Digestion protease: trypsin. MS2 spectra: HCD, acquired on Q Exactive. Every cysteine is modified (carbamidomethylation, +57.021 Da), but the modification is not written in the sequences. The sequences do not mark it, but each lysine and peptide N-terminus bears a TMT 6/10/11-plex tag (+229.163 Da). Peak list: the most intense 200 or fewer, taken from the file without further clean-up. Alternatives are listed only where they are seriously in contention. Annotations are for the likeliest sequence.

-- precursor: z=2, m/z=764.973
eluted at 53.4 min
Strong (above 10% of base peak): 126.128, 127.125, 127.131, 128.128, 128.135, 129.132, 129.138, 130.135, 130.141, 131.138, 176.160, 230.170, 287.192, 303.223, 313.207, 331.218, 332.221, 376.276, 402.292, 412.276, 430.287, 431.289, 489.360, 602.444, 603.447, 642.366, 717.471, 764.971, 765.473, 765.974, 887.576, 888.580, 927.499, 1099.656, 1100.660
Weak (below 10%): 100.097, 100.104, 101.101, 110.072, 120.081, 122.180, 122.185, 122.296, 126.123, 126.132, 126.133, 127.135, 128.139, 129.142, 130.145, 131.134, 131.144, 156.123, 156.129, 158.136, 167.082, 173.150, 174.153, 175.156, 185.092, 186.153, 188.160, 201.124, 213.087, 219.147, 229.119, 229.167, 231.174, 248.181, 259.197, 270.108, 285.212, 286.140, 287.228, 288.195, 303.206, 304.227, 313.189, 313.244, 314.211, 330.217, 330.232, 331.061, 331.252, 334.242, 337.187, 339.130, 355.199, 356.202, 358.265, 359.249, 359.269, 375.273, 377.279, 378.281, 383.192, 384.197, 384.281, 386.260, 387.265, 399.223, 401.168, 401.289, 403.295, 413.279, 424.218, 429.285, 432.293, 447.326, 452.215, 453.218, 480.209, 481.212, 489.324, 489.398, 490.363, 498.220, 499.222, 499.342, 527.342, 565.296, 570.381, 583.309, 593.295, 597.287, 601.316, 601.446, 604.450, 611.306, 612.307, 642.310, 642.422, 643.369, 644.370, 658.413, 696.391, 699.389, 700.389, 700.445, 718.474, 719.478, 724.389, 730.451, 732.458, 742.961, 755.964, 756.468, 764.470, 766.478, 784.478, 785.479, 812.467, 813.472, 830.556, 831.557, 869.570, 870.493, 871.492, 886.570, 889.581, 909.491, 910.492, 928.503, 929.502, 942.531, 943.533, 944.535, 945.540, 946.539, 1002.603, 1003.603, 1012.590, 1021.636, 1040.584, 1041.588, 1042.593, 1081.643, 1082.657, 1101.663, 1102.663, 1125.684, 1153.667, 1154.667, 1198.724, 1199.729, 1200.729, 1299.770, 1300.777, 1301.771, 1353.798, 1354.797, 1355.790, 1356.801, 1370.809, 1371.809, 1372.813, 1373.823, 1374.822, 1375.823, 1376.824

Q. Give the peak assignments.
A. {"376.276": "y1", "489.360": "y2", "602.444": "y3", "717.471": "y4", "830.556": "y5", "887.576": "y6", "1002.603": "y7", "1099.656": "y8", "1198.724": "y9", "331.218": "b1", "430.287": "b2", "527.342": "b3", "642.366": "b4", "699.389": "b5", "812.467": "b6", "927.499": "b7", "1040.584": "b8", "1153.667": "b9", "358.265": "y1-H2O", "359.249": "y1-NH3", "700.445": "y4-NH3", "869.570": "y6-H2O", "1081.643": "y8-H2O", "412.276": "b2-H2O", "909.491": "b7-H2O", "303.223": "a1", "402.292": "a2", "499.342": "a3", "784.478": "a6", "1012.590": "a8", "755.964": "p-H2O^2", "764.971": "p^2", "185.092": "internal PN(deam)-CO", "201.124": "internal LD-CO", "213.087": "internal PN(deam)", "229.119": "internal LD", "270.108": "internal PN(deam)G", "286.140": "internal N(deam)GL", "383.192": "internal PN(deam)GL", "399.223": "internal GLDI", "401.168": "internal N(deam)GLD", "498.220": "internal PN(deam)GLD", "611.306": "internal PN(deam)GLDI", "230.170": "whole tag", "126.123": "reporter", "126.128": "reporter", "126.132": "reporter", "126.133": "reporter", "127.125": "reporter", "127.131": "reporter", "127.135": "reporter", "128.128": "reporter", "128.135": "reporter", "128.139": "reporter", "129.132": "reporter", "129.138": "reporter", "129.142": "reporter", "130.135": "reporter", "130.141": "reporter", "130.145": "reporter", "131.134": "reporter", "131.138": "reporter", "131.144": "reporter", "231.174": "whole tag 13C", "304.227": "a1 13C", "332.221": "b1 13C", "359.269": "y1-H2O 13C", "377.279": "y1 13C", "378.281": "y1 13C2", "384.197": "internal PN(deam)GL 13C", "403.295": "a2 13C", "413.279": "b2-H2O 13C", "431.289": "b2 13C", "432.293": "b2 13C2", "490.363": "y2 13C", "499.222": "internal PN(deam)GLD 13C", "603.447": "y3 13C", "604.450": "y3 13C2", "612.307": "internal PN(deam)GLDI 13C", "643.369": "b4 13C", "644.370": "b4 13C2", "700.389": "b5 13C", "718.474": "y4 13C", "719.478": "y4 13C2", "756.468": "p-H2O^2 13C", "765.473": "p^2 13C", "765.974": "p^2 13C2", "766.478": "p^2 13C3", "785.479": "a6 13C", "813.472": "b6 13C", "831.557": "y5 13C", "888.580": "y6 13C", "889.581": "y6 13C2", "910.492": "b7-H2O 13C", "928.503": "b7 13C", "929.502": "b7 13C2", "1003.603": "y7 13C", "1041.588": "b8 13C", "1042.593": "b8 13C2", "1100.660": "y8 13C", "1101.663": "y8 13C2", "1102.663": "y8 13C3", "1154.667": "b9 13C", "1199.729": "y9 13C", "1200.729": "y9 13C2"}

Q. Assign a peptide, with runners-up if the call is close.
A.
1) TVPN(deam)GLDILK, very high, 99%

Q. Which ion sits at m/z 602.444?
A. The peak at m/z 602.444 is y3: the last 3 residues (ILK), charge 1+.

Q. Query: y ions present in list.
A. y1, y2, y3, y4, y5, y6, y7, y8 and y9.

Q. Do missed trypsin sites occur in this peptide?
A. None present.